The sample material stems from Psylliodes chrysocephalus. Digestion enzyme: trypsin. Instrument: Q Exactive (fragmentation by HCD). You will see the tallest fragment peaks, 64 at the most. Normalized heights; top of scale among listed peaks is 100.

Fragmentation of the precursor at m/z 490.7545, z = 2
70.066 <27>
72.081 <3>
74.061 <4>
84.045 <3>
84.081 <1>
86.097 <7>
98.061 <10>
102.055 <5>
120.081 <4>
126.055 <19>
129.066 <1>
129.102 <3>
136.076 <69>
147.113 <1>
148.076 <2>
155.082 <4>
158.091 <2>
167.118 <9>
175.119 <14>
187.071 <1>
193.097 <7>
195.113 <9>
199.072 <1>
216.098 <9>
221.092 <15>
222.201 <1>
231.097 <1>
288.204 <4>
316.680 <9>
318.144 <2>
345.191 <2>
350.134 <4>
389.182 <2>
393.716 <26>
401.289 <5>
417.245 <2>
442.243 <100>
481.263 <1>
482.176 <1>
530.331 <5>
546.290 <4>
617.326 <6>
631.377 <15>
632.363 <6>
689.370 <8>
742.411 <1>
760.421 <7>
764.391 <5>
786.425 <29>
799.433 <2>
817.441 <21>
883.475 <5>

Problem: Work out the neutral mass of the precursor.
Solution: M = (m/z − 1.00728) × 2 = 979.494 Da.

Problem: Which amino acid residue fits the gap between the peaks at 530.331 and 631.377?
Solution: The spacing comes out at 101.046. That corresponds to threonine (T), residue mass 101.048.

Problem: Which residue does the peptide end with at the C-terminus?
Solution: Arginine, written R.

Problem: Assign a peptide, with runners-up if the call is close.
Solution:
1. YGETELIR (prob. 99%)

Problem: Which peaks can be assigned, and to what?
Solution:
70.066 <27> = none
72.081 <3> = none
74.061 <4> = T immonium
84.045 <3> = E-H2O immonium
84.081 <1> = none
86.097 <7> = L/I immonium
98.061 <10> = none
102.055 <5> = E immonium
120.081 <4> = none
126.055 <19> = none
129.066 <1> = none
129.102 <3> = none
136.076 <69> = Y immonium
147.113 <1> = none
148.076 <2> = none
155.082 <4> = none
158.091 <2> = y1-NH3
167.118 <9> = none
175.119 <14> = y1
187.071 <1> = none
193.097 <7> = a2
195.113 <9> = none
199.072 <1> = none
216.098 <9> = none
221.092 <15> = b2
222.201 <1> = none
231.097 <1> = none
288.204 <4> = y2
316.680 <9> = none
318.144 <2> = none
345.191 <2> = none
350.134 <4> = b3
389.182 <2> = none
393.716 <26> = none
401.289 <5> = y3
417.245 <2> = none
442.243 <100> = none
481.263 <1> = none
482.176 <1> = none
530.331 <5> = y4
546.290 <4> = none
617.326 <6> = none
631.377 <15> = y5
632.363 <6> = none
689.370 <8> = none
742.411 <1> = y6-H2O
760.421 <7> = y6
764.391 <5> = none
786.425 <29> = none
799.433 <2> = y7-H2O
817.441 <21> = y7
883.475 <5> = none

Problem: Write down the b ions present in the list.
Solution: b2 and b3.